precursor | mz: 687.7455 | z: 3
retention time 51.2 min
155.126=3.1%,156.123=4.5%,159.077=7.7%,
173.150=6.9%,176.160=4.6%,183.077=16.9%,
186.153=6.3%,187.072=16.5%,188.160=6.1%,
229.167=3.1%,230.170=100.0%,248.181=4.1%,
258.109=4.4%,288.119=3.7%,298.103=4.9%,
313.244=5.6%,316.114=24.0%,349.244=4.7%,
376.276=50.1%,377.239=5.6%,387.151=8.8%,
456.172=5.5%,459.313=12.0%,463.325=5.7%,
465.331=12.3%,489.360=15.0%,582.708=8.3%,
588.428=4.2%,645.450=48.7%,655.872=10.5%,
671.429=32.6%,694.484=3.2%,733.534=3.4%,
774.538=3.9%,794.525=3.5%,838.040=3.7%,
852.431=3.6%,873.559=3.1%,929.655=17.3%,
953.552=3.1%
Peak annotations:
183.077	b2-18
230.170	whole tag
258.109	internal ADA
288.119	a3
298.103	b3-18
316.114	b3
376.276	y1
387.151	b4
456.172	b5-18
465.331	y4(2+)
582.708	y10(3+)
694.484	y6(2+)
733.534	y2
794.525	y8(2+)
838.040	y9(2+)
873.559	y10(2+)
929.655	y4
Top hit: (+42.01)-SADASAETK(+229.16)PVK(+229.16)K(+229.16) (prob. 99%)
Calculated mass: 2060.2086 Da; Precursor mass error: +2.9 ppm; Matched intensity: 56%; Cleavages seen: 7 of 12; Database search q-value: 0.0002; Organism: Emiliania huxleyi; Precursor neutral mass: 2060.215 Da; Stretches of unproven order: S1-D3, A6-E7, T8-K9, P10-V11

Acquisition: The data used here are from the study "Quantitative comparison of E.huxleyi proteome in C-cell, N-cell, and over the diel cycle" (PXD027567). organism=Emiliania huxleyi. Quantitative TMT proteomics of whole-cell Emiliania huxleyi proteome over a 24 hour light/dark cycle, and comparing calcifying C-cells with non-calcifying N-cells. The design samples time points across the diel cycle. Protein cleavage by trypsin. For these measurements the instrument was Q Exactive HF and fragmentation was done by HCD.